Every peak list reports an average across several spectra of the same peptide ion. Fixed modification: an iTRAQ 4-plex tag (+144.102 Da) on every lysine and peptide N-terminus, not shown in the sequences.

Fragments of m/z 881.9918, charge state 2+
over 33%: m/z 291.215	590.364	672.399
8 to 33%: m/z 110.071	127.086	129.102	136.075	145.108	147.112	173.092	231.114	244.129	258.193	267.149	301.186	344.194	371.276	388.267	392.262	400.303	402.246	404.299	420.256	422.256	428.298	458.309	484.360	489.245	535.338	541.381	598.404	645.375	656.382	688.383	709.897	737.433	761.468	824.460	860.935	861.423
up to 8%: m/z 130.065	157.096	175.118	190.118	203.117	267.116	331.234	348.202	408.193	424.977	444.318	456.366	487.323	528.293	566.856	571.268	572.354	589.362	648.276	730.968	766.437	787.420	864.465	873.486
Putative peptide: LLINYNTDHMLK
Confidence: 0.99
Chemical formula: C74[13C]6H131N19[15N]2O21S; Calculated monoisotopic mass: 1761.9691 Da; Share of listed intensity explained: 32%
Fragment ions: 291.215 = y1+, 404.299 = y2+, 535.338 = y3+, 672.399 = y4+, 787.420 = y5+, 258.193 = b1+, 371.276 = b2+, 484.360 = b3+, 598.404 = b4+, 761.468 = b5+, 456.366 = a3+, 873.486 = precursor-NH3++, 110.071 = imm(H), 136.075 = imm(Y), 145.108 = whole tag

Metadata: Biological source: Plasmodium falciparum. Fragmentation | HCD.